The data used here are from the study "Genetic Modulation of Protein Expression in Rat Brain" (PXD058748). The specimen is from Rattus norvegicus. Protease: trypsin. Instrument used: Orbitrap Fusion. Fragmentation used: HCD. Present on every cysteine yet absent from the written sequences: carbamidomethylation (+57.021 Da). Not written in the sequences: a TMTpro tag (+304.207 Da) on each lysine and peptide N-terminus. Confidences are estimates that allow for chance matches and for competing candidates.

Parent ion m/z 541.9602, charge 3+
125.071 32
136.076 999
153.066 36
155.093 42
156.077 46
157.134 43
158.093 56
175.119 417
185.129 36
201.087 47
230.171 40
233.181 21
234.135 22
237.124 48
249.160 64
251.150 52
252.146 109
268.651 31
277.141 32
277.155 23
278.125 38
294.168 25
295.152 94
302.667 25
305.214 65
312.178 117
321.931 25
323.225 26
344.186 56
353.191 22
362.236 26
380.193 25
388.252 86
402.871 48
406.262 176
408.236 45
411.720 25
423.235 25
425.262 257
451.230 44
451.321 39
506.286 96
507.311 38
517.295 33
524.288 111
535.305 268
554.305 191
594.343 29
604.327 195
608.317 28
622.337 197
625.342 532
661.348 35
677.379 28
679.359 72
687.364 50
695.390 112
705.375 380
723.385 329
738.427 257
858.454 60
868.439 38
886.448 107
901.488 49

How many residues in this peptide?
Its length is 11 residues.

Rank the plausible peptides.
- TESTYLAEIHR [0.99]

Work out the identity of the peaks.
136.076 -> imm(Y); 157.134 -> internal-LA-CO; 158.093 -> y1-NH3; 175.119 -> y1; 185.129 -> internal-LA; 201.087 -> internal-AE; 249.160 -> internal-YL-CO; 251.150 -> internal-IH; 268.651 -> y4-H2O²⁺; 277.155 -> internal-YL; 294.168 -> y2-H2O; 295.152 -> y2-NH3; 305.214 -> whole tag; 312.178 -> y2; 380.193 -> internal-EIH; 406.262 -> b1; 408.236 -> y3-NH3; 425.262 -> y3; 451.230 -> internal-AEIH; 507.311 -> a2; 517.295 -> b2-H2O; 535.305 -> b2; 554.305 -> y4; 594.343 -> a3; 604.327 -> b3-H2O; 608.317 -> y5-NH3; 622.337 -> b3; 625.342 -> y5; 695.390 -> a4; 705.375 -> b4-H2O; 723.385 -> b4; 738.427 -> y6; 858.454 -> a5; 868.439 -> b5-H2O; 886.448 -> b5; 901.488 -> y7

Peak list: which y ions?
y1, y2, y3, y4, y5, y6 and y7.